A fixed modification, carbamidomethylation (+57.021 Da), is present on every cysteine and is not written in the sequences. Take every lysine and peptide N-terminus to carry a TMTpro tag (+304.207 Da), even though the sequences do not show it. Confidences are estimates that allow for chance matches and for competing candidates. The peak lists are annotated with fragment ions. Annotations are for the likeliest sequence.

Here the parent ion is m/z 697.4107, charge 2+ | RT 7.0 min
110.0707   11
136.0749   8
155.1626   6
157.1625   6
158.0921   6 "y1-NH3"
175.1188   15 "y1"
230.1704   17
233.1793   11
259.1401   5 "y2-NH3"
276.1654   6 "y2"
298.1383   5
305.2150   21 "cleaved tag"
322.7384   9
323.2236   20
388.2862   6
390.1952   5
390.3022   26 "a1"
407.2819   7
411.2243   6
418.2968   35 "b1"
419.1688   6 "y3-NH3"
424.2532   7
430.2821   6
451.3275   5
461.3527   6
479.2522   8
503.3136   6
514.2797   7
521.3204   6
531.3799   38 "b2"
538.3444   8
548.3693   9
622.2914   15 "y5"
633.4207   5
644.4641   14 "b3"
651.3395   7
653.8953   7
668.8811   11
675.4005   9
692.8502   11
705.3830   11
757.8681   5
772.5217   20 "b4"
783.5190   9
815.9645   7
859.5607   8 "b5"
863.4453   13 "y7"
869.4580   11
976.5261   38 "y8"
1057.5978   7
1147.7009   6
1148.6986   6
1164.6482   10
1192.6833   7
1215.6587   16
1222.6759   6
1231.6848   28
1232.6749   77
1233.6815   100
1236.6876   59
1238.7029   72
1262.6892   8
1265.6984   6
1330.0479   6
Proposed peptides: {"LILQSVCTR": "99%"}
Intensity explained: 28% | Bonds covered: 7 of 8 | Protein: Integrin beta-8 (ITGB8, P26012)

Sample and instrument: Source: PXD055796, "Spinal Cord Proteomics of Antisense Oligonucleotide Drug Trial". Sample source (organism): Homo sapiens. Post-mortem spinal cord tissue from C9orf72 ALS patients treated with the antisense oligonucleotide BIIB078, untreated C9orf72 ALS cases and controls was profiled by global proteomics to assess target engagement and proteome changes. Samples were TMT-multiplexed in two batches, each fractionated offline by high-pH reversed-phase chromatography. Sample conditions: run type: fraction series; material: spinal cord tissue; extract: high-pH reversed-phase peptide fraction; fraction: 24. Proteins were proteolysed with trypsin. Precursors were fragmented using HCD; instrument: Orbitrap Astral.